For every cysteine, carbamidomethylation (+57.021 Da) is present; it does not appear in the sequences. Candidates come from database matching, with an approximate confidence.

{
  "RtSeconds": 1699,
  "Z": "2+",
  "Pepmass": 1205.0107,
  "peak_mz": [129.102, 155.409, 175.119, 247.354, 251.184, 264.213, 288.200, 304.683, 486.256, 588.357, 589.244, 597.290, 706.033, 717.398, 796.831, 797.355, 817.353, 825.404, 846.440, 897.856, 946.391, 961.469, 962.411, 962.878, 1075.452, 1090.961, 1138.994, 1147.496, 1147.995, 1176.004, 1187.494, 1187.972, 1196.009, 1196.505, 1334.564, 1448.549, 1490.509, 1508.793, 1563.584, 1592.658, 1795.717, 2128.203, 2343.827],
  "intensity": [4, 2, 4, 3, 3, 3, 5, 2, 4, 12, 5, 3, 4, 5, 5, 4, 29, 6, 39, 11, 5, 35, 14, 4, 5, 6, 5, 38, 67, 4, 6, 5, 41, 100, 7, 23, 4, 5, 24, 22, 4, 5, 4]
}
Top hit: DIKEESDEEEEDDEESGRLR
Match probability: 0.99
Calculated monoisotopic mass: 2408.0099 Da | Error: -1.3 ppm | Intensity explained: 85% | Source protein: RNA-binding protein 33 (RBM33, Q96EV2) | Residues: 200-219 | Organism: Homo sapiens | Measured neutral mass: 2408.007 Da | Order not fixed by the main ion series: K3-E4, S6-D7, E10-D12, S16-R18
Matched peaks: 175.119 = y1; 288.200 = y2; 486.256 = b4; 588.357 = y5; 597.290 = b5-H2O; 717.398 = y6; 796.831 = y13++; 817.353 = b7; 846.440 = y7; 897.856 = y15++; 946.391 = b8; 961.469 = y8; 1075.452 = b9; 1090.961 = y18++; 1138.994 = y19-NH3++; 1147.496 = y19++; 1147.995 = y19++ 13C; 1196.009 = prec-H2O++; 1196.505 = prec-NH3++; 1334.564 = y11; 1448.549 = b12; 1563.584 = b13; 1592.658 = y13

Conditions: The sample was prepared from Homo sapiens. Peptides were produced with trypsin as the protease. Fragmentation: HCD.